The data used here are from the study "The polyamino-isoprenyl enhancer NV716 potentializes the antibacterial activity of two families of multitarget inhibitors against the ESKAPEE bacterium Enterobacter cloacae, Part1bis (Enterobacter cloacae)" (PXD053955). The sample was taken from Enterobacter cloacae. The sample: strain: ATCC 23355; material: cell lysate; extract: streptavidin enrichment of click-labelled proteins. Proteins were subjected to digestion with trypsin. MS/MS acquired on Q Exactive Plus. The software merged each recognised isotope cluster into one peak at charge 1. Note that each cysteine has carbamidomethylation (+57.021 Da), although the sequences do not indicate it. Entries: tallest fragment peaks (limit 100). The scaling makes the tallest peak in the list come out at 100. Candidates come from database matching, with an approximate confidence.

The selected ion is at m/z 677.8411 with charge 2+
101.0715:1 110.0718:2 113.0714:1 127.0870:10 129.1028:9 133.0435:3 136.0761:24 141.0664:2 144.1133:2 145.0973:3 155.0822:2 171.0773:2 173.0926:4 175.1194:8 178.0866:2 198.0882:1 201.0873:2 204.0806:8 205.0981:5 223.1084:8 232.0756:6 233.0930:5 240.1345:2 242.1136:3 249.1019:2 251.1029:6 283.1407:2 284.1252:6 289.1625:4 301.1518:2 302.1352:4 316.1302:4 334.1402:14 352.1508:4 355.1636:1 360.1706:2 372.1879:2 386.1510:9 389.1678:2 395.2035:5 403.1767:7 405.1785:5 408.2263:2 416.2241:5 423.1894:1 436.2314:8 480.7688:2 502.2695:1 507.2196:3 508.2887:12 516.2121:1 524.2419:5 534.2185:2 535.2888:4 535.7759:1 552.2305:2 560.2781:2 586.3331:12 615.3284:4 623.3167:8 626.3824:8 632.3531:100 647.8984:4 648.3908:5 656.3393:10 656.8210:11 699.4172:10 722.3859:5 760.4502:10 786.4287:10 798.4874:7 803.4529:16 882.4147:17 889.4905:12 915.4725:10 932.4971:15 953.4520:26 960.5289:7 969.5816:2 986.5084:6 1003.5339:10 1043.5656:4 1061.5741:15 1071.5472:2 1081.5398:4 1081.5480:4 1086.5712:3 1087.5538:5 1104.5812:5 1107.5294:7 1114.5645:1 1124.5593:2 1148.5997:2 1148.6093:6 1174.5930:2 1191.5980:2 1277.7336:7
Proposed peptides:
1. YSTAEK[+43.0058]PVFNR - good
Modifications: carbamylation on K6
Elemental formula: C60H91N17O19
Calculated monoisotopic mass: 1353.6677 Da
Precursor mass error: -0.0 ppm
Explained intensity: 47%
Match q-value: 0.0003
Protein: Glutamine--tRNA ligase (glnS, A0ABD0BRV9)
Measured neutral mass: 1353.668 Da
Ions assigned:
175.1194,y1+
289.1625,y2+
436.2314,y3+
632.3531,y5+
803.4529,y6+
932.4971,y7+
1003.5339,y8+
502.2695,y8++
1104.5812,y9+
251.1029,b2+
352.1508,b3+
423.1894,b4+
552.2305,b5+
615.3284,y5-NH3+
786.4287,y6-NH3+
915.4725,y7-NH3+
986.5084,y8-NH3+
1086.5712,y9-H2O+
1087.5538,y9-NH3+
1174.5930,y10-NH3+
233.0930,b2-H2O+
334.1402,b3-H2O+
405.1785,b4-H2O+
534.2185,b5-H2O+
223.1084,a2+
145.0973,internal TA-CO
155.0822,internal TA-H2O
173.0926,internal TA
201.0873,internal AE
283.1407,internal EK[+43.0058]-H2O
284.1252,internal TAE-H2O
301.1518,internal EK[+43.0058]
302.1352,internal TAE
372.1879,internal AEK[+43.0058]
389.1678,internal STAE
136.0761,imm(Y)